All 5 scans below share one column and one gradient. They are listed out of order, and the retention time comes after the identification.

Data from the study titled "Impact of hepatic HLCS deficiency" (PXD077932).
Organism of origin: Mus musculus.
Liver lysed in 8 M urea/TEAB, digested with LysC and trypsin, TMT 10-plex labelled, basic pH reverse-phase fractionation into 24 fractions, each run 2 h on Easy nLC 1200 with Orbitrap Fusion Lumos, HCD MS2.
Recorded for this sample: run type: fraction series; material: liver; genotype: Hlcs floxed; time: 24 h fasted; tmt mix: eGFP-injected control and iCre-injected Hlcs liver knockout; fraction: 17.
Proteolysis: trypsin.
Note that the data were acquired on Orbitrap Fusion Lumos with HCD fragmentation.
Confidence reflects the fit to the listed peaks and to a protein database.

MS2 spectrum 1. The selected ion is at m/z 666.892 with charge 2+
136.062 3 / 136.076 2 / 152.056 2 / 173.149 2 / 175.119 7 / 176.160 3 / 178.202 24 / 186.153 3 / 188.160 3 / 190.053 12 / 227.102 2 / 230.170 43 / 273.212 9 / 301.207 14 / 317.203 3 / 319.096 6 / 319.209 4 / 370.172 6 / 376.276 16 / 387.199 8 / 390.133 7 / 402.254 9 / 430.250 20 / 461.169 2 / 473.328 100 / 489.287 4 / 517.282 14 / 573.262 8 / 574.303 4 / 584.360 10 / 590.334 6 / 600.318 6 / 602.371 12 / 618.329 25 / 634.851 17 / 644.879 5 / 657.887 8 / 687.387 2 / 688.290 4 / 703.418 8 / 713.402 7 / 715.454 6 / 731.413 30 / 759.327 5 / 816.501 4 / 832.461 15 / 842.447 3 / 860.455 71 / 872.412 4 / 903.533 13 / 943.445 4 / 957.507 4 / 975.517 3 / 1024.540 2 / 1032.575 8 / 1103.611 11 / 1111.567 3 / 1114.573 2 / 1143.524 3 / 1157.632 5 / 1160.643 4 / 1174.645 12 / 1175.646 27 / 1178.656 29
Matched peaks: 376.276 (y1 +K(+229.16)); 473.328 (y2 +P); 602.371 (y3 +E); 715.454 (y4 +L); 816.501 (y5 +T); 903.533 (y6 +S); 1032.575 (y7 +E); 301.207 (b1 +(+229.16)-A); 430.250 (b2 +E); 517.282 (b3 +S); 618.329 (b4 +T); 731.413 (b5 +L); 860.455 (b6 +E); 957.507 (b7 +P); 584.360 (y3-H2O); 600.318 (b4-H2O); 713.402 (b5-H2O); 842.447 (b6-H2O); 273.212 (a1); 402.254 (a2); 489.287 (a3); 590.334 (a4); 703.418 (a5); 832.461 (a6); 657.887 (prec-H2O++); 227.102 (internal EP); 230.170 (cleaved tag)
Best hit: (+229.16)-AESTLEPK(+229.16) (confident)
Elution time: 35.9 minutes

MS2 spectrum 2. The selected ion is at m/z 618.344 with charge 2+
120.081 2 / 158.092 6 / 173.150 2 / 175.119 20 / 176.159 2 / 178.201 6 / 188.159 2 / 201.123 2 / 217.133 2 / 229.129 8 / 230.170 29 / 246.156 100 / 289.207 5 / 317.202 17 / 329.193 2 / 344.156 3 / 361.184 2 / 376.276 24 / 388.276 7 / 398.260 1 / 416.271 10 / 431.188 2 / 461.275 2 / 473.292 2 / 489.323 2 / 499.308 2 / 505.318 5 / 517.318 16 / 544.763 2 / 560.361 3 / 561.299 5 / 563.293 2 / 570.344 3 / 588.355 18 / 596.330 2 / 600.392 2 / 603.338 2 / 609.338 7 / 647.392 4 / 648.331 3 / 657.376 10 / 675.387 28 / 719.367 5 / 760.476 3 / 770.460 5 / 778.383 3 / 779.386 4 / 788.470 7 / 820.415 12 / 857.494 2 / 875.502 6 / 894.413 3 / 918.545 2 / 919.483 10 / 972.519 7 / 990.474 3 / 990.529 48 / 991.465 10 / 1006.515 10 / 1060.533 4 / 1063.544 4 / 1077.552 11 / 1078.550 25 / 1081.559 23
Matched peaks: 175.119 (y1 +R); 246.156 (y2 +A); 361.184 (y3 +D); 561.299 (y5 +LS); 648.331 (y6 +S); 719.367 (y7 +A); 820.415 (y8 +T); 919.483 (y9 +V); 317.202 (b1 +(+229.16)-S); 416.271 (b2 +V); 517.318 (b3 +T); 588.355 (b4 +A); 675.387 (b5 +S); 788.470 (b6 +L); 875.502 (b7 +S); 990.529 (b8 +D); 158.092 (y1-NH3); 229.129 (y2-NH3); 344.156 (y3-NH3); 431.188 (y4-NH3); 398.260 (b2-H2O); 499.308 (b3-H2O); 570.344 (b4-H2O); 657.376 (b5-H2O); 770.460 (b6-H2O); 857.494 (b7-H2O); 972.519 (b8-H2O); 289.207 (a1); 388.276 (a2); 489.323 (a3); 560.361 (a4); 647.392 (a5); 760.476 (a6); 609.338 (prec-H2O++); 201.123 (internal VT); 230.170 (cleaved tag)
Best hit: (+229.16)-SVTASLSDAR (confident)
Elution time: 36.5 minutes

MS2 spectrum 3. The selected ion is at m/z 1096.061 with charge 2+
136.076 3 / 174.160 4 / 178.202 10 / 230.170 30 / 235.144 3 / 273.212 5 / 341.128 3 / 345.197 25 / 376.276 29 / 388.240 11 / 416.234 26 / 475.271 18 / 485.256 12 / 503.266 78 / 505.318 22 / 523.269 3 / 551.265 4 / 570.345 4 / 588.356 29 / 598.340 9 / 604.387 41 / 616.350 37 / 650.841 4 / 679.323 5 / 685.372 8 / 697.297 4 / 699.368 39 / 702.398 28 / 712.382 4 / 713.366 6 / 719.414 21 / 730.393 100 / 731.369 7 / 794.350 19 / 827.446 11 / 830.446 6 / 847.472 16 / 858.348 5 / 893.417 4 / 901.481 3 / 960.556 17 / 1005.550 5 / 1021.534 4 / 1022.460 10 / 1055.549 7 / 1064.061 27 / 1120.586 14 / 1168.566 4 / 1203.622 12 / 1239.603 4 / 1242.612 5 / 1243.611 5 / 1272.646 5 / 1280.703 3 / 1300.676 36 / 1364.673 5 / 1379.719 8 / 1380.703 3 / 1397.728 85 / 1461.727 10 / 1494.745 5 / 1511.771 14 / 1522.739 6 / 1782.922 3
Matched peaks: 376.276 (y1 +K(+229.16)); 505.318 (y2 +E); 604.387 (y3 +V); 719.414 (y4 +D); 847.472 (y5 +Q); 960.556 (y6 +L); 1120.586 (y7 +C(+57.02)); 1364.673 (y9 +PM(+15.99)); 1461.727 (y10 +P); 731.369 (y10++); 345.197 (b1 +(+229.16)-D); 416.234 (b2 +A); 503.266 (b3 +S); 616.350 (b4 +I); 730.393 (b5 +N); 827.446 (b6 +P); 830.446 (y5-NH3); 1203.622 (y8-CH4SO); 1300.676 (y9-CH4SO); 1397.728 (y10-CH4SO); 699.368 (y10-CH4SO++); 1511.771 (y11-CH4SO); 1782.922 (y14-CH4SO); 485.256 (b3-H2O); 598.340 (b4-H2O); 712.382 (b5-H2O); 713.366 (b5-NH3); 388.240 (a2); 475.271 (a3); 588.356 (a4); 702.398 (a5); 1064.061 (prec-CH4SO++); 230.170 (cleaved tag)
Best hit: (+229.16)-DASINPPM(+15.99)C(+57.02)LQDVEK(+229.16) (confident)
Elution time: 56.4 minutes

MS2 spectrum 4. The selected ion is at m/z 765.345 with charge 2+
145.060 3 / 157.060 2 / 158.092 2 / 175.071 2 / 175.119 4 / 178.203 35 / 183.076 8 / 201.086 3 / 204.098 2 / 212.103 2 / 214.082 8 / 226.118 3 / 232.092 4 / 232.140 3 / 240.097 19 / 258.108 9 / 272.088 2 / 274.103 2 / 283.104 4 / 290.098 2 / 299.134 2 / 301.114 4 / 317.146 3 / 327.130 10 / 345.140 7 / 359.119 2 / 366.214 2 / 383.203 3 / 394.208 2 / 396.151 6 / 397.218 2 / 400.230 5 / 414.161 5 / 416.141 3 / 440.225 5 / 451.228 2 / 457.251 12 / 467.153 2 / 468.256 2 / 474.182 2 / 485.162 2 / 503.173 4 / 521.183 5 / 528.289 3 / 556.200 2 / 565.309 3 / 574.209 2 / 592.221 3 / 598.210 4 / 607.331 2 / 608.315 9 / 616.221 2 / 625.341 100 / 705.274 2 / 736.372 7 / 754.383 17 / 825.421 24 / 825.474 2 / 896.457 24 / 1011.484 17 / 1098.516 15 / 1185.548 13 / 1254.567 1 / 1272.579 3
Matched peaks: 175.119 (y1 +R); 232.140 (y2 +G); 400.230 (y4 +PA); 457.251 (y5 +G); 528.289 (y6 +A); 625.341 (y7 +P); 754.383 (y8 +E); 825.421 (y9 +A); 896.457 (y10 +A); 1011.484 (y11 +D); 1098.516 (y12 +S); 1185.548 (y13 +S); 1272.579 (y14 +S); 201.086 (b2 +(+42.01)-AS); 258.108 (b3 +G); 345.140 (b4 +S); 705.274 (b8); 158.092 (y1-NH3); 383.203 (y4-NH3); 440.225 (y5-NH3); 608.315 (y7-NH3); 736.372 (y8-H2O); 1254.567 (y14-H2O); 183.076 (b2-H2O); 240.097 (b3-H2O); 327.130 (b4-H2O); 414.161 (b5-H2O); 616.221 (b7-H2O); 317.146 (a4); 145.060 (internal SG); 157.060 (internal SS-H2O); 175.071 (internal SS); 214.082 (internal SGS-H2O); 226.118 (internal PAG); 232.092 (internal SGS); 272.088 (internal SSD-H2O); 274.103 (internal SDA); 290.098 (internal SSD); 394.208 (internal PAGPA); 451.228 (internal PAGPAG)
Best hit: (+42.01)-ASGSSSDAAEPAGPAGR (confident)
Elution time: 20.8 minutes

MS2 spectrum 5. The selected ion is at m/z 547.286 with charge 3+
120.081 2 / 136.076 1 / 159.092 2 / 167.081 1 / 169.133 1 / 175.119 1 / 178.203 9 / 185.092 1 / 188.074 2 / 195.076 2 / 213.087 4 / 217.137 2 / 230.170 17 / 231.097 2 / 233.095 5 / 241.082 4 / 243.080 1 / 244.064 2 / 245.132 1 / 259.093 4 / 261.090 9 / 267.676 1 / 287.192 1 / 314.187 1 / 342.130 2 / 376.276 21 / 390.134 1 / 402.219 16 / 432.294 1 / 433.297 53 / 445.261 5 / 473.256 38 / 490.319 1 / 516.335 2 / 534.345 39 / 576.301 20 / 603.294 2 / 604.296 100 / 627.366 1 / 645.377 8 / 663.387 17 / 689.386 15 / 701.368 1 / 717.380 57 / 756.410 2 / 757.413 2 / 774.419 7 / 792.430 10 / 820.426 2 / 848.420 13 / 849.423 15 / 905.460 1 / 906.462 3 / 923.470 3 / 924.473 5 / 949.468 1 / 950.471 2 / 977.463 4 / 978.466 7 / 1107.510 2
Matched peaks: 376.276 (y1 +K(+229.16)); 433.297 (y2 +G); 534.345 (y3 +T); 267.676 (y3++); 663.387 (y4 +E); 792.430 (y5 +E); 923.470 (y6 +M); 287.192 (b1 +(+229.16)-G); 402.219 (b2 +D); 473.256 (b3 +A); 604.296 (b4 +M); 717.380 (b5 +I); 848.420 (b6 +M); 977.463 (b7 +E); 516.335 (y3-H2O); 645.377 (y4-H2O); 774.419 (y5-H2O); 905.460 (y6-H2O); 445.261 (a3); 576.301 (a4); 689.386 (a5); 949.468 (a7); 820.426 (prec++); 213.087 (internal ET-H2O); 217.137 (internal MI-CO); 231.097 (internal ET); 233.095 (internal ME-CO); 241.082 (internal EE-H2O); 243.080 (internal ME-H2O); 245.132 (internal MI); 259.093 (internal EE); 261.090 (internal ME); 390.134 (internal MEE); 230.170 (cleaved tag)
Best hit: (+229.16)-GDAMIMEETGK(+229.16) (confident)
Elution time: 54.5 minutes